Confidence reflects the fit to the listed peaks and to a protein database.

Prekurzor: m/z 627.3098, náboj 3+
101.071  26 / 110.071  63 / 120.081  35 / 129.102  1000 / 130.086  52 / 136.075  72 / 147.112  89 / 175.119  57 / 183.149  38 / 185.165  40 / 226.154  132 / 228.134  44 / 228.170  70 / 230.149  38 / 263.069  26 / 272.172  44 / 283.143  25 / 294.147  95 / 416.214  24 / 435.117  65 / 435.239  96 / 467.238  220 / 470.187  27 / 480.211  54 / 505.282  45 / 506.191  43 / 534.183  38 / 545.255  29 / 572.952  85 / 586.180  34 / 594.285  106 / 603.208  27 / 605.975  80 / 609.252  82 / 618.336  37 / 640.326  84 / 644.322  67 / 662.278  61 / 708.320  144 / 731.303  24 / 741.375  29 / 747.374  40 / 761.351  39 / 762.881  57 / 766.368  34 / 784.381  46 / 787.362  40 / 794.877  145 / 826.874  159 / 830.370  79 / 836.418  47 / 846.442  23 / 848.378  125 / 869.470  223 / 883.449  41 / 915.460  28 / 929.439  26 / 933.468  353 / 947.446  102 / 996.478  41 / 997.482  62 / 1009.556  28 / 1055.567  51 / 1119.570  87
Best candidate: VKGDM[Oxidation]DVSVPKVEGEM[Oxidation]K
Probability correct: 99%
Elemental formula: C78H134N20O29S2
Precursor error: +0.5 ppm
Matched intensity: 75%
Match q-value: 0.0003
Species: Homo sapiens
Neutral mass: 1878.908 Da
Residues the ladder does not order: G3-D6, G14-E15
Matched peaks: y1-H2O = 129.10; y1-NH3 = 130.09; y1 = 147.11; b2 = 228.17; y2-CH4SO = 230.15; y2 = 294.15; y4-CH4SO = 416.21; int GDM[Oxidation]D = 435.12; y8-CH4SO 2+ = 435.24; y8 2+ = 467.24; y4 = 480.21; y5-CH4SO = 545.26; y16 3+ = 594.29; precursor-CH4SO 3+ = 605.98; y5 = 609.25; int PKVEGE = 640.33; y6-CH4SO = 644.32; b6 = 662.28; y6 = 708.32; b7 = 761.35; b8-CH4SO = 784.38; y15-CH4SO 2+ = 794.88; y15 2+ = 826.87; b8-H2O = 830.37; y7 = 836.42; b8 = 848.38; y8-CH4SO = 869.47; b9-CH4SO = 883.45; y8-H2O = 915.46; b9-H2O = 929.44; y8 = 933.47; b9 = 947.45; y10-CH4SO = 1055.57; y10 = 1119.57

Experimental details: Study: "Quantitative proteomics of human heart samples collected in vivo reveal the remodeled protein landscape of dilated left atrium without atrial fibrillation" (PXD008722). Sample organism: Homo sapiens. Recorded for this sample: material: right atrium biopsy; clinical group: mitral valve regurgitation; fraction: 12. The enzyme used for digestion was trypsin. Recorded with HCD fragmentation (instrument: Q Exactive).